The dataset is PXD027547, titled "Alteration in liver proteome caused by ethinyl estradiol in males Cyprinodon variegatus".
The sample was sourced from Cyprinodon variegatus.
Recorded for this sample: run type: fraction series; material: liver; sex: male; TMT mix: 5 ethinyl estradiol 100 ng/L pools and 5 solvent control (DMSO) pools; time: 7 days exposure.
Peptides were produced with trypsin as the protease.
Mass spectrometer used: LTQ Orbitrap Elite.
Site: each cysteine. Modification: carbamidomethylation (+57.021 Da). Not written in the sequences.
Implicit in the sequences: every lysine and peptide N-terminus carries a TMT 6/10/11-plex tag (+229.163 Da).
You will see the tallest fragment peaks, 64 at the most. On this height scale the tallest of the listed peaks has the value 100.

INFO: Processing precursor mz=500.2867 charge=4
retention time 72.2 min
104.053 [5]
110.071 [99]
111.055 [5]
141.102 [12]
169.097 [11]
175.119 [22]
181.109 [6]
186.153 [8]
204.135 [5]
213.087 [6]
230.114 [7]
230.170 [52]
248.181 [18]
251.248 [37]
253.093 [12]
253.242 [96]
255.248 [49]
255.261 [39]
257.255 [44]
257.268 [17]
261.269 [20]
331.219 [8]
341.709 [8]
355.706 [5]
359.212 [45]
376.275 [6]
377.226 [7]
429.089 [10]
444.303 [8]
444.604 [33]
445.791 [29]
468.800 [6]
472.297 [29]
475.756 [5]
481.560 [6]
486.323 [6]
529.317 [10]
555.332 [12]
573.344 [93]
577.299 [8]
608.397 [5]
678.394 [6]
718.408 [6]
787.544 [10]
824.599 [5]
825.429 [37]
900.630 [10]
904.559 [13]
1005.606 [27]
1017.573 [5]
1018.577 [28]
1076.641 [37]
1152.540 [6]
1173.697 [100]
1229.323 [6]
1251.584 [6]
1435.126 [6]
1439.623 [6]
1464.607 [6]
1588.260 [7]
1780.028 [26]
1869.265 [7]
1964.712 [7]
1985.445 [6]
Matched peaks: y1 175.119, y6 904.559, y7 1005.606, y8 1076.641, y9 1173.697, b1 359.212, b2 472.297, b3 573.344, b4(2+) 355.706, b5 825.429, b3-18 555.332, a1 331.219, a2 444.303, int(PA-28) 141.102, int(PA) 169.097, int(DP) 213.087, int(ATG) 230.114, int(HD) 253.093, imm(M) 104.053, imm(H) 110.071, whole tag 230.170
Ranked matches:
1) EITHDPATGAMKIR	99%
PTMs: only the fixed ones; Formula: C81[13C]8H150N22[15N]2O25S; Error: +2.2 ppm; Bond coverage: 9 of 13; Species: Cyprinodon variegatus; Residues whose order the peaks leave open: G9-I13